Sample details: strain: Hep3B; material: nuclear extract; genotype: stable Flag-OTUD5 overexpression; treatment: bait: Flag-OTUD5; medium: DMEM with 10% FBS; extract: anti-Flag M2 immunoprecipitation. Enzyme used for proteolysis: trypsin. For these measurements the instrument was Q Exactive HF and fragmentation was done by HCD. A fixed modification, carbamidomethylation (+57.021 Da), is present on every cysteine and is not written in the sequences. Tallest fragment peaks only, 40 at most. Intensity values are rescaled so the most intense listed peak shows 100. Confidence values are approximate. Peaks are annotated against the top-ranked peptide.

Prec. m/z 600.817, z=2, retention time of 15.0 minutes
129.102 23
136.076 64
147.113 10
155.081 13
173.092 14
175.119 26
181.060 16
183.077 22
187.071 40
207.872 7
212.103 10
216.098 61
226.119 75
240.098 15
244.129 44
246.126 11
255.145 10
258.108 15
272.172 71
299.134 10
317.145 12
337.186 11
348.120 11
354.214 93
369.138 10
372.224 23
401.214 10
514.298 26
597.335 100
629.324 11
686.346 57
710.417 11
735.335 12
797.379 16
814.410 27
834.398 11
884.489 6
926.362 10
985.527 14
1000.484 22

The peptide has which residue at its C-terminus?
Glutamine (Q).

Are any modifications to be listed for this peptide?
No, there is none to report.

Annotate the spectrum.
y2 244.129, y3 372.224, y5 597.335, y6 710.417, y8 884.489, y9 985.527, b2 216.098, b3 317.145, y2-H2O 226.119, y3-H2O 354.214, b3-H2O 299.134

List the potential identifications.
1. SQTSSIPQKPQ, 99%

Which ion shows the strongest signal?
The m/z 597.335 peak is y5, meaning the last 5 residues (PQKPQ), charge 1+.

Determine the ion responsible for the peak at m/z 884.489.
Identity of m/z 884.489: y8 - the last 8 residues (SSIPQKPQ), charge 1+.